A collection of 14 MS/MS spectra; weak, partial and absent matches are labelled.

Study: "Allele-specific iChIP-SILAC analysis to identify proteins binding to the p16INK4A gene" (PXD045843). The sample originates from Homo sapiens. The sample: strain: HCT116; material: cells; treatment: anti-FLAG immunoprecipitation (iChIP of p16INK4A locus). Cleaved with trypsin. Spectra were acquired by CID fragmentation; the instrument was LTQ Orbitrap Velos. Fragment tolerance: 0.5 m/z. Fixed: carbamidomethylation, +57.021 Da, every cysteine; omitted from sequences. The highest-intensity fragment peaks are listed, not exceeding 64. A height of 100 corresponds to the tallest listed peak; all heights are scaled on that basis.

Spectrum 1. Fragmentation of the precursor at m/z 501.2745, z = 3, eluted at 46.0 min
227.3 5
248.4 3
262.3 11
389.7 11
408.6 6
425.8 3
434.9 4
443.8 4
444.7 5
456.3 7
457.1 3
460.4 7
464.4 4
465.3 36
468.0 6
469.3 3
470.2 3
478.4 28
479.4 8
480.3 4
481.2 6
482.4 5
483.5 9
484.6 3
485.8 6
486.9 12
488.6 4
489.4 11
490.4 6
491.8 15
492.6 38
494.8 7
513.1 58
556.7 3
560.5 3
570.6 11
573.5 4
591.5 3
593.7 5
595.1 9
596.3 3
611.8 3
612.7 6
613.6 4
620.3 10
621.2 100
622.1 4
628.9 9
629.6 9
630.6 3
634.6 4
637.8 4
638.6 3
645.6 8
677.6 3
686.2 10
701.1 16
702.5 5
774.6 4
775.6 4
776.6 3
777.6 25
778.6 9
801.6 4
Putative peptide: TCTDIK[+6.0201]PEWLVK[+6.0201]
Match confidence: probable
Error: -2.2 ppm
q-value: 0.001
From protein: ATP-dependent RNA helicase DHX15 (DHX15, O43143)
Protein's organism: Homo sapiens
Peak assignments: 621.2 (y10++); 513.1 (y8++); 478.4 (b4); 777.6 (y6); 701.1 (y11++); 262.3 (b2); 570.6 (y9++); 389.7 (y6++); 778.6 (y6 13C); 479.4 (b4 13C); 591.5 (b5)

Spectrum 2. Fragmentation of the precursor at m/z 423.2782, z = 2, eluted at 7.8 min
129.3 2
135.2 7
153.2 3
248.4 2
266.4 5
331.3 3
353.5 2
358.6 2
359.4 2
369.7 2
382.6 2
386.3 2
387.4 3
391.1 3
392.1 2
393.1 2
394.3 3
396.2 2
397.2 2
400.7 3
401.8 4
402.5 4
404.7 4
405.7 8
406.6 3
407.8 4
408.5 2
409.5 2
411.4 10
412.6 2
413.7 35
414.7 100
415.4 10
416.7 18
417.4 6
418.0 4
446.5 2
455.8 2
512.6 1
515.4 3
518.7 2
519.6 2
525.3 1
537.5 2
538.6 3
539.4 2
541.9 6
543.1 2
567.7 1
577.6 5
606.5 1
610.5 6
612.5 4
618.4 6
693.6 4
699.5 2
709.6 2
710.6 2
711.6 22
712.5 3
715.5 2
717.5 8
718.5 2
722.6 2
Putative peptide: K[+6.0201]TASVLSK[+6.0201]
Match confidence: likely
Peak assignments: 414.7 (parent-H2O++); 711.6 (y7); 135.2 (y1-H2O); 610.5 (y6); 394.3 (b4); 712.5 (y7 13C); 153.2 (y1)

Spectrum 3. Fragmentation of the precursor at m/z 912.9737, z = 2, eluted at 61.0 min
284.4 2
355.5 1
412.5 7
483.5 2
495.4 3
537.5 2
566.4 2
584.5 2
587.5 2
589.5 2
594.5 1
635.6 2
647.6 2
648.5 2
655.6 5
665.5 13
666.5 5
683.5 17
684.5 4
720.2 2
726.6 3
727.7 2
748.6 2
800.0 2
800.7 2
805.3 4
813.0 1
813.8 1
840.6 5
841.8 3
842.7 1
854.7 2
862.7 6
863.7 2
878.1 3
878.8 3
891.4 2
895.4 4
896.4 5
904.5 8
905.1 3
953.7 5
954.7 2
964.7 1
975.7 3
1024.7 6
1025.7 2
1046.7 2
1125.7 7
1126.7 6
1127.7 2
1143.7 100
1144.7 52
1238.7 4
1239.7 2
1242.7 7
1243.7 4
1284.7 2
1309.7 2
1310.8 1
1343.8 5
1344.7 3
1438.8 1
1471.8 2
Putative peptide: TDAVEALTALNHYQIR[+10.0083]
Match confidence: probable
Error: -4.2 ppm
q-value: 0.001
From protein: Heterogeneous nuclear ribonucleoprotein L-like (HNRNPLL, Q8WVV9)
Protein's organism: Homo sapiens
Peak assignments: 683.5 (b7-NH3); 1125.7 (y9); 1126.7 (y9 13C); 862.7 (y15++); 1024.7 (y8); 840.6 (y6); 953.7 (y7); 655.6 (y11++); 684.5 (b7-NH3 13C); 805.3 (y14++); 1238.7 (y10); 841.8 (y6 13C); 726.6 (y5); 1025.7 (y8 13C); 1239.7 (y10 13C); 589.5 (y4); 954.7 (y7 13C); 727.7 (y5 13C)

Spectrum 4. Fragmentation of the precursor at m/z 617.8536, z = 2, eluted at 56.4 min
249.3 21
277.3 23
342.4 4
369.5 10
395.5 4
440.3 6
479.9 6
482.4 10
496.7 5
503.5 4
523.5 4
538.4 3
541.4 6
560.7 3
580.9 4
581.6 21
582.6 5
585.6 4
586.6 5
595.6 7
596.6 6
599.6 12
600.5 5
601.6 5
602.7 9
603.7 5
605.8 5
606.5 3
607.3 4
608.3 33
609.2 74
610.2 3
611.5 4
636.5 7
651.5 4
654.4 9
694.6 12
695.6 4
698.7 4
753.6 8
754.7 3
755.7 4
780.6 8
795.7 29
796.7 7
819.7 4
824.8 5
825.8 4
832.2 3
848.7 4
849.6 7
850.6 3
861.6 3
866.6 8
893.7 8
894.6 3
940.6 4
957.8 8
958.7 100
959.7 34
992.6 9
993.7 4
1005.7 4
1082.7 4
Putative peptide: YLYTLVITDK[+6.0201]
Match confidence: confident
Error: -2.1 ppm
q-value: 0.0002
From protein: Large ribosomal subunit protein eL38 (RPL38, P63173)
Protein's organism: Homo sapiens
Peak assignments: 958.7 (y8); 609.2 (parent-H2O++); 959.7 (y8 13C); 795.7 (y7); 277.3 (b2); 581.6 (y5); 249.3 (a2); 694.6 (y6); 482.4 (y4); 369.5 (y3); 654.4 (b5); 753.6 (b6); 866.6 (b7); 796.7 (y7 13C); 636.5 (b5-H2O); 440.3 (b3); 479.9 (y8++); 541.4 (b4); 582.6 (y5 13C); 848.7 (b7-H2O); 1082.7 (b9); 695.6 (y6 13C); 523.5 (b4-H2O); 754.7 (b6 13C)

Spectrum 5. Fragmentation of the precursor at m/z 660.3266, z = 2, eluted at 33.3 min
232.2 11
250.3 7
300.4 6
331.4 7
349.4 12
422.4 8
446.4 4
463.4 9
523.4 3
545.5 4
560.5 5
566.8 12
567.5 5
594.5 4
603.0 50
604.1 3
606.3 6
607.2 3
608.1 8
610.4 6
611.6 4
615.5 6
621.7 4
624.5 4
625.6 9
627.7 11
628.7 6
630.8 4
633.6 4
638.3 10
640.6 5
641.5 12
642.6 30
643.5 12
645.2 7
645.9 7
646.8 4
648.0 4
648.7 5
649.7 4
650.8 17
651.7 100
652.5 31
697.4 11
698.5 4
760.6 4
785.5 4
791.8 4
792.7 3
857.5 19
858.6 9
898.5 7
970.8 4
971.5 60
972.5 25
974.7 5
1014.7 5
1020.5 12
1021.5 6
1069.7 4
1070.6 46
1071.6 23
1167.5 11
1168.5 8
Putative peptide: DK[+6.0201]VNCSFYFK[+6.0201]
Match confidence: confident
Error: -2.4 ppm
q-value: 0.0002
Peak assignments: 651.7 (parent-H2O++); 971.5 (y7); 603.0 (y9++); 1070.6 (y8); 972.5 (y7 13C); 1071.6 (y8 13C); 857.5 (y6 or b7); 1020.5 (b8); 349.4 (b3 or y5++); 697.4 (y5); 232.2 (b2-H2O); 1167.5 (b9); 463.4 (y3 or b4); 1168.5 (b9 13C); 331.4 (b3-H2O); 250.3 (b2); 300.4 (y2); 610.4 (y4); 606.3 (b5-NH3); 1021.5 (b8 13C); 698.5 (y5 13C)

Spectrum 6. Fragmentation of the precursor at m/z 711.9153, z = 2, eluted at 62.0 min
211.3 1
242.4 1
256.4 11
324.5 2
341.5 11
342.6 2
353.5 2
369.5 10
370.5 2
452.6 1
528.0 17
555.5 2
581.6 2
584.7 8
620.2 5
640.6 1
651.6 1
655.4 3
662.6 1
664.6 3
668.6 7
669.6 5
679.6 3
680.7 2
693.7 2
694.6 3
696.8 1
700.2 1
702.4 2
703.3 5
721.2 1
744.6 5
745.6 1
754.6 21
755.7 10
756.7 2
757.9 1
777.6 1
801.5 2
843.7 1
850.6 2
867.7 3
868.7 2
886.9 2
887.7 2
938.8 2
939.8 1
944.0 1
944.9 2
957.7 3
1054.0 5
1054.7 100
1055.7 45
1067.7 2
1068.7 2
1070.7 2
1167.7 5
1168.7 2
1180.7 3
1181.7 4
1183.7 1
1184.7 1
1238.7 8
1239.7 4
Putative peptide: LAALPNVYEVISK[+6.0201]
Match confidence: confident
Error: -4.6 ppm
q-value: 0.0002
From protein: DNA replication licensing factor MCM5 (MCM5, P33992)
Protein's organism: Homo sapiens
Peak assignments: 1054.7 (y9); 1055.7 (y9 13C); 528.0 (y9++); 256.4 (b3); 341.5 (a4); 369.5 (b4); 584.7 (y10++); 1238.7 (y11); 1167.7 (y10); 744.6 (y6); 620.2 (y11++); 1239.7 (y11 13C); 679.6 (b7); 957.7 (y8); 1168.7 (y10 13C); 370.5 (b4 13C); 680.7 (b7 13C); 745.6 (y6 13C)

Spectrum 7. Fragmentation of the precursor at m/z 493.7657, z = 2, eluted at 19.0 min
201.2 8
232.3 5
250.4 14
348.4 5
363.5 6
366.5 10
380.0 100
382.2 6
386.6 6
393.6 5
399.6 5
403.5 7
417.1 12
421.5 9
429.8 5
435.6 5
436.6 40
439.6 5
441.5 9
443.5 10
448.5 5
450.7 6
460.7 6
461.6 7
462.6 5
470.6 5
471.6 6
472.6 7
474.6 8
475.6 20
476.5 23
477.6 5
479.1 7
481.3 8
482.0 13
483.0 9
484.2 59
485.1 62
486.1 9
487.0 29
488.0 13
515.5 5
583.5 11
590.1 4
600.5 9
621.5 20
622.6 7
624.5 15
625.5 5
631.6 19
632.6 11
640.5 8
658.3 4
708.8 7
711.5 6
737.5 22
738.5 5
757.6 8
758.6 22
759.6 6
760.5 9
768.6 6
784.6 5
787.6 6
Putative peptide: DIHEELPK[+6.0201]
Match confidence: probable
Error: -0.8 ppm
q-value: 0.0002
From protein: Guanine nucleotide-binding protein-like 3 (GNL3, Q9BVP2)
Protein's organism: Homo sapiens
Peak assignments: 380.0 (y6++); 485.1 (parent-H2O++); 436.6 (y7++); 758.6 (y6); 737.5 (b6); 621.5 (y5); 624.5 (b5); 250.4 (y2); 366.5 (b3); 201.2 (a2); 622.6 (y5 13C); 759.6 (y6 13C); 363.5 (y3); 625.5 (b5 13C); 738.5 (b6 13C); 232.3 (y2-H2O); 348.4 (b3-H2O)

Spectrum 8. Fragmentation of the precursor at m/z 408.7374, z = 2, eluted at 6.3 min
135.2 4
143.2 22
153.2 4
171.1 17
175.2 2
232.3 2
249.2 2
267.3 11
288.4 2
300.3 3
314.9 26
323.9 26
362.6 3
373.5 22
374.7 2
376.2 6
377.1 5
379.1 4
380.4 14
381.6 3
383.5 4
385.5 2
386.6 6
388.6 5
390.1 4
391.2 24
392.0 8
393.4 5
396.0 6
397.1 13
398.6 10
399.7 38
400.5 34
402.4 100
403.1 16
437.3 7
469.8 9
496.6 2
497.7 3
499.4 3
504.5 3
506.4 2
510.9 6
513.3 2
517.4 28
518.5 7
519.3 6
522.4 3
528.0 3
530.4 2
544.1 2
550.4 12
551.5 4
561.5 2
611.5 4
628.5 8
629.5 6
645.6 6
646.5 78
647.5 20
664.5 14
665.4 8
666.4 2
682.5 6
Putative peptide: AVEHINK[+6.0201]
Match confidence: confident
Error: +0.7 ppm
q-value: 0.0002
From protein: Alpha-enolase (ENO1, P06733)
Protein's organism: Homo sapiens
Peak assignments: 646.5 (y5); 399.7 (parent-H2O++); 517.4 (y4); 314.9 (y5-H2O++); 323.9 (y5++ or b6-H2O++); 373.5 (y6++); 143.2 (a2); 647.5 (y5 13C); 171.1 (b2); 664.5 (b6); 380.4 (y3); 550.4 (b5); 267.3 (y2); 628.5 (y5-H2O); 437.3 (b4); 518.5 (y4 13C); 551.5 (b5 13C); 300.3 (b3); 381.6 (y3 13C); 522.4 (a5); 249.2 (y2-H2O)

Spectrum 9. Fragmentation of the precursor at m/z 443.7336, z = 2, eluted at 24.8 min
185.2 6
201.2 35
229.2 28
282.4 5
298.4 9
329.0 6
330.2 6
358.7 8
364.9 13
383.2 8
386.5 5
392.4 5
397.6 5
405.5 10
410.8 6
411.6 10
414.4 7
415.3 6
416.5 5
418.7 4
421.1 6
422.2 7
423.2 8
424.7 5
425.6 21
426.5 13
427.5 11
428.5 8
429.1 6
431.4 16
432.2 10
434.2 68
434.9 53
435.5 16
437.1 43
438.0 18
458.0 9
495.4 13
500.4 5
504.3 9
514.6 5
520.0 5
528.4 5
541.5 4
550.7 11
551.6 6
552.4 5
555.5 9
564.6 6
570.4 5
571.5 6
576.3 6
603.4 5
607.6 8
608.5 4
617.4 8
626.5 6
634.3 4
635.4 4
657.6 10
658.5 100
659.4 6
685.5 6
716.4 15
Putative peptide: DLYDAGVK[+6.0201]
Match confidence: probable
Error: -1.4 ppm
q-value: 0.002
Peak assignments: 658.5 (y6); 434.9 (parent-H2O++); 201.2 (a2); 229.2 (b2); 716.4 (b7-H2O); 495.4 (y5); 617.4 (b6-H2O); 659.4 (y6 13C); 392.4 (b3)

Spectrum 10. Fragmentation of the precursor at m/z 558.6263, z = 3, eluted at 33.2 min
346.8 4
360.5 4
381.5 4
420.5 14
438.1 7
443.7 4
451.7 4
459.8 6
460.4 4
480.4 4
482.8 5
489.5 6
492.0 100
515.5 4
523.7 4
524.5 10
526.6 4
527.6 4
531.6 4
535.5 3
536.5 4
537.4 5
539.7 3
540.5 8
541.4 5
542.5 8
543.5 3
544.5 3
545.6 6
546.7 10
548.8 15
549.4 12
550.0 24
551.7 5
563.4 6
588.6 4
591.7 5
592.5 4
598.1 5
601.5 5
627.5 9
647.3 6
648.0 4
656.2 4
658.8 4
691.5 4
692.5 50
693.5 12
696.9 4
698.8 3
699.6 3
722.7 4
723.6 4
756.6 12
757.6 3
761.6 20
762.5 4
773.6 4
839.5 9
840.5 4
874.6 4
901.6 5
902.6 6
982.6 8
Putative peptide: K[+6.0201]VEEAEPEEFVVEK[+6.0201]
Match confidence: confident
Error: -1.7 ppm
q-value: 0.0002
From protein: Chromobox protein homolog 3 (CBX3, Q13185)
Protein's organism: Homo sapiens
Peak assignments: 492.0 (y8++); 692.5 (b6); 761.6 (b13++ or y13-H2O++); 693.5 (b6 13C); 756.6 (y6); 524.5 (b9++); 627.5 (y5); 982.6 (y8); 563.4 (b5); 480.4 (y4); 757.6 (y6 13C)

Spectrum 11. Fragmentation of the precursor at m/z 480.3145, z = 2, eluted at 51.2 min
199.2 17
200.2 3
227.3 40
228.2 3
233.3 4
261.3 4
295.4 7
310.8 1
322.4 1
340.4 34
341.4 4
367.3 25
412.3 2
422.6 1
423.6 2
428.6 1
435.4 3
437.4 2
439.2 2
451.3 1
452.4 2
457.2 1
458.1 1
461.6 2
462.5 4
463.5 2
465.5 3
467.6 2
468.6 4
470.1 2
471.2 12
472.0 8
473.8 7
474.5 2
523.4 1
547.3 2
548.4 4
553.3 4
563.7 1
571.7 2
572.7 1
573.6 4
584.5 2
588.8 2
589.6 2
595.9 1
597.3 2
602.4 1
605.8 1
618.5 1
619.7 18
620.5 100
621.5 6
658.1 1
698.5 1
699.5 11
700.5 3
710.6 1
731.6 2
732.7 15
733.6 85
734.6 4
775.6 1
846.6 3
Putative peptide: IIIPEIQK[+6.0201]
Match confidence: probable
Error: -1.5 ppm
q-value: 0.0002
From protein: Exportin-2 (CSE1L, P55060)
Protein's organism: Homo sapiens
Peak assignments: 620.5 (y5); 733.6 (y6); 227.3 (b2); 340.4 (b3); 367.3 (y6++); 199.2 (a2); 471.2 (parent-H2O++); 621.5 (y5 13C); 734.6 (y6 13C); 548.4 (b5-H2O); 846.6 (y7)

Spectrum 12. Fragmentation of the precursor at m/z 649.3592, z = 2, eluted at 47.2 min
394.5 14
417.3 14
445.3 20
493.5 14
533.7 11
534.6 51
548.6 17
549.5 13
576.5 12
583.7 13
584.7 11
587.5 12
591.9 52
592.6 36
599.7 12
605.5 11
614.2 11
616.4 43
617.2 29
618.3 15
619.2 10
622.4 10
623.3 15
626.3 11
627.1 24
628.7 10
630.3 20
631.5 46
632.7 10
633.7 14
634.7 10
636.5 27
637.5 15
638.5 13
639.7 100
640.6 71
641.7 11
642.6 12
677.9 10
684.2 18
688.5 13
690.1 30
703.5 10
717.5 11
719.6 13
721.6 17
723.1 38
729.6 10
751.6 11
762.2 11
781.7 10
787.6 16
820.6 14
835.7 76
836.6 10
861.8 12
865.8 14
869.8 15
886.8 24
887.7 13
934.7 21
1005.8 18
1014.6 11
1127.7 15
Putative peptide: EYAVNEVVAGIK[+6.0201]
Match confidence: confident
Error: +1.3 ppm
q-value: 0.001
Peak assignments: 835.7 (y8); 934.7 (y9); 445.3 (b4-H2O); 1005.8 (y10); 721.6 (y7); 787.6 (b7-H2O); 493.5 (y5); 394.5 (y4); 688.5 (b6-H2O); 1014.6 (b10-H2O); 836.6 (y8 13C)

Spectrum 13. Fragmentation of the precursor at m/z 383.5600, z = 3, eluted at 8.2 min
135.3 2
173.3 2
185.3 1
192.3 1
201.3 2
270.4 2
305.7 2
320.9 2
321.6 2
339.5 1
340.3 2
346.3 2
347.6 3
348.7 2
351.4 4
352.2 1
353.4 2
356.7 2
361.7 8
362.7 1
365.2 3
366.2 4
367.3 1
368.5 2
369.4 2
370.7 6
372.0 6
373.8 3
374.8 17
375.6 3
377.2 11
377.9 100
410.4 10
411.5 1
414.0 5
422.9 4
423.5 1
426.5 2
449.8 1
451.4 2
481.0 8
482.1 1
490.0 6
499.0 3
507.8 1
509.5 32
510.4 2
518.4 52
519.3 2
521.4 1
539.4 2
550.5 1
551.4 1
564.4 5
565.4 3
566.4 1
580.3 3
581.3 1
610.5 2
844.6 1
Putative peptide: IGK[+6.0201]PHTVPCK[+6.0201]
Match confidence: confident
Error: +0.6 ppm
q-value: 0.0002
From protein: Small ribosomal subunit protein uS5 (RPS2, P15880)
Protein's organism: Homo sapiens
Peak assignments: 377.9 (parent-H2O+++); 518.4 (y9++); 509.5 (y4); 410.4 (y3 or b8-NH3++); 422.9 (y7++); 499.0 (b9++); 270.4 (b5++); 539.4 (b5); 510.4 (y4 13C)

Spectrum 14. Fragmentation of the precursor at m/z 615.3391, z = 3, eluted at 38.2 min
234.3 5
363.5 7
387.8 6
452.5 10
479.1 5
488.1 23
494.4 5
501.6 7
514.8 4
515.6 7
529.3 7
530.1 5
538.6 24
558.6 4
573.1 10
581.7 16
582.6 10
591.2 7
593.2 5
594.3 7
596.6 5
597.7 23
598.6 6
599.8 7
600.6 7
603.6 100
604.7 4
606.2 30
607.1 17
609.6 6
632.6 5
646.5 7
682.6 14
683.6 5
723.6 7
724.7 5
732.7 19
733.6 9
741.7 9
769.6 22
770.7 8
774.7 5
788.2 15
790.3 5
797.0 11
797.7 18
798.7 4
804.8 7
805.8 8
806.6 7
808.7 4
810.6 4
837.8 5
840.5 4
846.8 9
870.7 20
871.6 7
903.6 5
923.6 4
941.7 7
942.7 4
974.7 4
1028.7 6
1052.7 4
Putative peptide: VK[+6.0201]EPSVQEATSTSDILK[+6.0201]
Match confidence: confident
Error: -1.2 ppm
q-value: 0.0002
From protein: Serine/arginine repetitive matrix protein 1 (SRRM1, Q8IYB3)
Protein's organism: Homo sapiens
Peak assignments: 538.6 (b10++); 488.1 (b9++); 769.6 (y7); 870.7 (y8); 732.7 (y14-H2O++); 581.7 (y5); 682.6 (y6); 797.0 (y15-H2O++); 573.1 (b11-H2O++); 452.5 (b8++); 846.8 (b16++); 741.7 (y14++); 770.7 (y7 13C); 805.8 (y15++); 871.6 (y8 13C); 363.5 (b3); 646.5 (b6); 941.7 (y9); 903.6 (b8); 234.3 (b2); 683.6 (y6 13C); 494.4 (y4); 790.3 (b15++); 632.6 (b12++); 774.7 (b7); 974.7 (b9); 942.7 (y9 13C)